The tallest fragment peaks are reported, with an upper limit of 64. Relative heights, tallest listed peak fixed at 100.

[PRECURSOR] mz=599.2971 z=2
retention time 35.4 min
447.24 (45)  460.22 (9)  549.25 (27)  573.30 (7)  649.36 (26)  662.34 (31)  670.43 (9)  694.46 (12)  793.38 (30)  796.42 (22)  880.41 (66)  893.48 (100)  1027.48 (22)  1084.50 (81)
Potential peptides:
* IGFSMISDAEK	99%
Modified residues: none; Monoisotopic mass: 1196.5747 Da; Error: +4.1 ppm; Bond coverage: 6 of 10; Neutral mass: 1196.580 Da; Residues whose order the peaks leave open: S7-K11
Interpreted peaks: {"549.25": "y5+", "662.34": "y6+", "793.38": "y7+", "880.41": "y8+", "1027.48": "y9+", "1084.50": "y10+"}

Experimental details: The sample under study is from Arabidopsis thaliana. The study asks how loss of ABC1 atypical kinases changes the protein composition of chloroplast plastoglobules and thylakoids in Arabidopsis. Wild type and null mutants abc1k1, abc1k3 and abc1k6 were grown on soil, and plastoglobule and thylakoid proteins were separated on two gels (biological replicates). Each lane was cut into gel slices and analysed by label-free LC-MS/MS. Protease: trypsin. Run on Q Exactive.